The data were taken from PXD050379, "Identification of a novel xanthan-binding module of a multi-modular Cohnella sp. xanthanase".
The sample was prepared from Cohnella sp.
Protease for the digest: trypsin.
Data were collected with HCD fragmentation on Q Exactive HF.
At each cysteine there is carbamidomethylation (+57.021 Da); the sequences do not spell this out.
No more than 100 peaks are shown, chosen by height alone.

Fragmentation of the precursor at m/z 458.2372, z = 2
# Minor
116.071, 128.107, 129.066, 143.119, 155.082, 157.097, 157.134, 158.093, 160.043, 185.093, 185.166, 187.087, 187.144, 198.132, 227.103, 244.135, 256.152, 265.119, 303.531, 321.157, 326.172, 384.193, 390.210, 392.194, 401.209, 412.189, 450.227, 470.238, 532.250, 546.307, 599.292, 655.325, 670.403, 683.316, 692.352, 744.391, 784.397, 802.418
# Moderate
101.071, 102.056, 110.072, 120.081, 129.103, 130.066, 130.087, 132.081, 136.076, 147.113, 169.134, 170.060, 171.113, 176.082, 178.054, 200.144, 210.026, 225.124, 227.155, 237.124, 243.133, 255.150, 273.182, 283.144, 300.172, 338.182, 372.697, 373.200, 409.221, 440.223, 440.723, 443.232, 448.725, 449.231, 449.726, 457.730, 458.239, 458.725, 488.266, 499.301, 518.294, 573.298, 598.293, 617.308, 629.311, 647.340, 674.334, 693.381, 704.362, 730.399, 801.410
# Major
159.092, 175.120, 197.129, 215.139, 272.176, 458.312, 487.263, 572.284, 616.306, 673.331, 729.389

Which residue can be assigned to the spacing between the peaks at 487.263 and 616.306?
For a gap of 129.043, the match is glutamate (E), with residue mass 129.043.

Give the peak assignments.
y1 = 175.120; y3 = 390.210; y4 = 487.263; y5 = 616.306; y6 = 729.389; b2 = 300.172; y1-NH3 = 158.093; y4-NH3 = 470.238; y5-H2O = 598.293; a2 = 272.176; prec++ = 458.239; immonium Q = 101.071; immonium E = 102.056; immonium W = 159.092; a2 isotope = 273.182; y4 isotope = 488.266; y5-H2O isotope = 599.292; y5 isotope = 617.308; y6 isotope = 730.399

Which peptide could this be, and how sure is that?
WLEPSQR
How sure: near certain, 99%